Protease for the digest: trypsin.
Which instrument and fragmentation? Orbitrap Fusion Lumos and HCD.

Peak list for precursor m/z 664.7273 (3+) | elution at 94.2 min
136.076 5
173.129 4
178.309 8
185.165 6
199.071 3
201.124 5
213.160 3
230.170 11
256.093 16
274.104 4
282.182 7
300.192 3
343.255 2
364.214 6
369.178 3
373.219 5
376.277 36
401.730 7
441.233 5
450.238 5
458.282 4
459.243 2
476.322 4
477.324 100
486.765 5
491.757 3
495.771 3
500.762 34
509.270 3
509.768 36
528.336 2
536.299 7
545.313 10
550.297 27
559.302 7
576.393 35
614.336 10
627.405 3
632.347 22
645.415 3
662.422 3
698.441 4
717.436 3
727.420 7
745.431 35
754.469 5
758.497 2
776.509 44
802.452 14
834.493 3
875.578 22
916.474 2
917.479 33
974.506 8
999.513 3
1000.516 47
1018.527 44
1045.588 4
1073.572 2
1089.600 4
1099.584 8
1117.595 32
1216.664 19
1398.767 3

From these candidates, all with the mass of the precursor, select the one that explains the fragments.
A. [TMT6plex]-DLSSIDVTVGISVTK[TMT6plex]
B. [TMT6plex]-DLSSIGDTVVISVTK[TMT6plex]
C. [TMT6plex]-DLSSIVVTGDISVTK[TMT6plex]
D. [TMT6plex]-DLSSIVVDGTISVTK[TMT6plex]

Candidate B: [TMT6plex]-DLSSIGDTVVISVTK[TMT6plex]. How many b and y ions match? 9 for A, 14 for B, 9 for C and 9 for D.

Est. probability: 0.99
Fragment ions: 173.129 is internal LS-CO, 185.165 is internal VI-CO, 201.124 is internal LS, 213.160 is internal VI, 230.170 is cleaved tag, 256.093 is internal GDT-H2O, 274.104 is internal GDT, 282.182 is internal TVV-H2O, 300.192 is internal TVV, 376.277 is y1, 458.282 is b2, 477.324 is y2, 545.313 is b3, 576.393 is y3, 614.336 is b4-H2O, 632.347 is b4, 645.415 is y4-H2O, 717.436 is a5, 727.420 is b5-H2O, 745.431 is b5, 758.497 is y5-H2O, 776.509 is y5, 802.452 is b6, 875.578 is y6, 917.479 is b7, 1000.516 is b8-H2O, 1018.527 is b8, 1089.600 is a9, 1099.584 is b9-H2O, 1117.595 is b9, 1216.664 is b10, 1398.767 is b12-H2O